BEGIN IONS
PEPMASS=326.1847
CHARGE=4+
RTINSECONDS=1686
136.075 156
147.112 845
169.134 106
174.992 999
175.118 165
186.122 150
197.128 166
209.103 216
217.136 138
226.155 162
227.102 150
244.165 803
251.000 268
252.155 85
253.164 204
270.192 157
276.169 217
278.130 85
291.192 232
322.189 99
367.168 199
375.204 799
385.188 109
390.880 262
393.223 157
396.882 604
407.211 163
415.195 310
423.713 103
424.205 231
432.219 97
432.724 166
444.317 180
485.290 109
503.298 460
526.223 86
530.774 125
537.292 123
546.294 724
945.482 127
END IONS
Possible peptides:
  IPTRPFEEGKK: high
Formula: C59H96N16O17
Calculated monoisotopic mass: 1300.7139 Da
Precursor error: -3.3 ppm
Intensity explained: 22%
Bond coverage: 3 of 10
Protein match: Golgi reassembly stacking protein 2 (Gorasp2, A0A8C2M449)
Residues: 202-212
Observed mass: 1300.710 Da
Order taken from the database: T3-K10
Assignments:
147.112: y1
396.882: y10+++
537.292: y9-H2O++
546.294: y9++

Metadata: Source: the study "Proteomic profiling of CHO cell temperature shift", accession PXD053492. This sample is of Cricetulus griseus origin. Experimental condition: strain: CHO-K1 (monoclonal antibody producing); material: cells; medium: SFM-II; treatment: temperature shift to 31 °C. The proteins had been digested by trypsin. The measurements used Orbitrap Eclipse as the mass spectrometer and HCD for fragmentation.